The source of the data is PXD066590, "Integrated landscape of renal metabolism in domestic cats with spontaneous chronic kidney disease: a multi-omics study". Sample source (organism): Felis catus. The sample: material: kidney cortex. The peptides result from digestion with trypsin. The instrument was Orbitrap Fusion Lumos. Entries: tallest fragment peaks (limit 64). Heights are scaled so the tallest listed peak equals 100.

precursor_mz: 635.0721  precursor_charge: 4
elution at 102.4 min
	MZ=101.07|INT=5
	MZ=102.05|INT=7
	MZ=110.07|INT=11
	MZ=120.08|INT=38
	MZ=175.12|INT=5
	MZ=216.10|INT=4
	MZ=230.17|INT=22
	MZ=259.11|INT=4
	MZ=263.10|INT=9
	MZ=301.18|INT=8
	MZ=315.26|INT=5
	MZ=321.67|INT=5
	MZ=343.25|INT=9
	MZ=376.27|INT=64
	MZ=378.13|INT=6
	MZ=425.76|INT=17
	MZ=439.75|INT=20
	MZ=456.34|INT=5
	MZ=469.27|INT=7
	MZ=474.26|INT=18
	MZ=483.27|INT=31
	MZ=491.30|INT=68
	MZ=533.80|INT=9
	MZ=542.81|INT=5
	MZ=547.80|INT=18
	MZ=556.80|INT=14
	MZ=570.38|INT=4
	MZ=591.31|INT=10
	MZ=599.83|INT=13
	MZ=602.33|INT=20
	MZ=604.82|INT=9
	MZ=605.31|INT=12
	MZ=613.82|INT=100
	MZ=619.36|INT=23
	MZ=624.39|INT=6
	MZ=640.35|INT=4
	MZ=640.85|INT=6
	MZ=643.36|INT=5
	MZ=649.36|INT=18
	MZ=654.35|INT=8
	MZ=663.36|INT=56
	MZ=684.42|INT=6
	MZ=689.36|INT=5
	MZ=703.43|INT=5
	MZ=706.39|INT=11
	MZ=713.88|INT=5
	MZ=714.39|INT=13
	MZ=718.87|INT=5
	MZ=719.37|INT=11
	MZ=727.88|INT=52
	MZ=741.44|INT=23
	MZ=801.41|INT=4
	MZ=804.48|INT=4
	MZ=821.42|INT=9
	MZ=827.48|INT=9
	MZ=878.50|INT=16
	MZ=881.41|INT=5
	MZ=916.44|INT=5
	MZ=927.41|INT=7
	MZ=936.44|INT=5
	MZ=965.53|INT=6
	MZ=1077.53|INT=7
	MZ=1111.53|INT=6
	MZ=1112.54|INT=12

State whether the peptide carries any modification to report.
Reportable modification: yes; a TMT 6/10/11-plex tag on the N-terminus and a TMT 6/10/11-plex tag on K18.

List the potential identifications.
[TMT6plex]-IINNGHSFNVEFDDSQDK[TMT6plex]
ID confidence: 99%
Next best: nothing close

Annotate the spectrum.
Imm-Q at 101.07 | Imm-E at 102.05 | Imm-H at 110.07 | Imm-F at 120.08 | int(SQ) at 216.10 | tag ion at 230.17 | int(FD) at 263.10 | y3-H2O²⁺ at 301.18 | a1 at 315.26 | b1 at 343.25 | y1 at 376.27 | int(FDD) at 378.13 | b6²⁺ at 439.75 | b2 at 456.34 | b7-H2O²⁺ at 474.26 | b7²⁺ at 483.27 | y2 at 491.30 | b8-H2O²⁺ at 547.80 | b8²⁺ at 556.80 | b3 at 570.38 | y3-NH3 at 602.33 | b9-H2O²⁺ at 604.82 | b9-NH3²⁺ at 605.31 | b9²⁺ at 613.82 | y3 at 619.36 | b10-H2O²⁺ at 654.35 | b10²⁺ at 663.36 | b4 at 684.42 | y4-NH3 at 689.36 | y4 at 706.39 | b11-H2O²⁺ at 718.87 | b11-NH3²⁺ at 719.37 | b11²⁺ at 727.88 | b5 at 741.44 | b12²⁺ at 801.41 | y5 at 821.42 | b6 at 878.50 | b14²⁺ at 916.44 | y6 at 936.44 | b7 at 965.53

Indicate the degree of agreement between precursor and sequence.
The calculated m/z equals 635.0723; accordingly, the error equals -0.3 ppm.

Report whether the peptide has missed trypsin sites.
None were missed.

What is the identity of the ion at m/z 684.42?
m/z 684.42, ion b4, the first 4 residues (IINN), charge 1+.